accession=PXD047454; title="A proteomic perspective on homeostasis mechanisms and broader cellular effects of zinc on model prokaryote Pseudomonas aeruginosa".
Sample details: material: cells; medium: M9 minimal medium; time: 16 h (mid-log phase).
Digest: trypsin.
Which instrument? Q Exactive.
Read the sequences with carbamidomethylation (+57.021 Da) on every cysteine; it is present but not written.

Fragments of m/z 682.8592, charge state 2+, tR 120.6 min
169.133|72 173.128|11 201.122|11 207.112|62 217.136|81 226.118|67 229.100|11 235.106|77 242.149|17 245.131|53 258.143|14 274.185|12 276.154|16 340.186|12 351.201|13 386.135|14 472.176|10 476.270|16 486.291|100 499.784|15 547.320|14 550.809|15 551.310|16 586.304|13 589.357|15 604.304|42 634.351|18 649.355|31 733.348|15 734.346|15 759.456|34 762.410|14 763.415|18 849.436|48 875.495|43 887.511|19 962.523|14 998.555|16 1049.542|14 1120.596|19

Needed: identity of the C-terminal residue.
Lysine, written K.

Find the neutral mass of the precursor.
Computed: 1363.704 Da. Method: (m/z − 1.00728) × 2.

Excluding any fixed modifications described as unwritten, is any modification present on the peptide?
No, none to report.

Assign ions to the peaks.
- y2, 276.154
- y4, 486.291
- y5, 649.355
- y7, 849.436
- y8, 962.523
- y9, 1049.542
- y10, 1120.596
- b2, 245.131
- y2-H2O, 258.143
- a2, 217.136
- PLE internal, 340.186

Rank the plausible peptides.
IMASIAEYPLEK (confident)

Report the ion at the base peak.
That peak, m/z 486.291, is y4: the last 4 residues (PLEK), charge 1+.

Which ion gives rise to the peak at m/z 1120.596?
m/z 1120.596 is y10: the last 10 residues (ASIAEYPLEK), charge 1+.

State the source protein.
D-lactate dehydrogenase (cytochrome) (PA4772, Q9HV36), residues 347 to 358.